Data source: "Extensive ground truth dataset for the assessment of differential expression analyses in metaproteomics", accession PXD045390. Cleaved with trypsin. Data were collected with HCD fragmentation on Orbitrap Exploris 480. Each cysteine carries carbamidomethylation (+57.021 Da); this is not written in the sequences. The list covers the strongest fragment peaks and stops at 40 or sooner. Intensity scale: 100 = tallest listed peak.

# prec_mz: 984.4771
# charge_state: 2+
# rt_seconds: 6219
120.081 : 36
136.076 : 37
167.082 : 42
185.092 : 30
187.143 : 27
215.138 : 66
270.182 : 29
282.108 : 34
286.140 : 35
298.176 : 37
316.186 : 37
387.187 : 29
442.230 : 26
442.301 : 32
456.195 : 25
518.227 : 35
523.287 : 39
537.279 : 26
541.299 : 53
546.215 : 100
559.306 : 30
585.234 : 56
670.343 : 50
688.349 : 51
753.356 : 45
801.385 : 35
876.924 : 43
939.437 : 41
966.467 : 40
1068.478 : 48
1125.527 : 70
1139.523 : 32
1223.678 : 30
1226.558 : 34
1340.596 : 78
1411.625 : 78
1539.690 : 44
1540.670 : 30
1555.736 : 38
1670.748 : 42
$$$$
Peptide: TLTLQANSAEWTDGTFGR (99%)
PTMs: none | Chemical formula: C85H130N24O30 | Error: +0.6 ppm | Intensity explained: 37% | Bonds covered: 11 of 17
Annotation: 1340.596 y12, 1411.625 y13, 215.138 b2, 1068.478 y9, 753.356 y7, 1539.690 y14, 939.437 y8, 298.176 b3-H2O, 316.186 b3, 120.081 Imm-F, 1226.558 y11, 1139.523 y10, 187.143 a2, 537.279 y5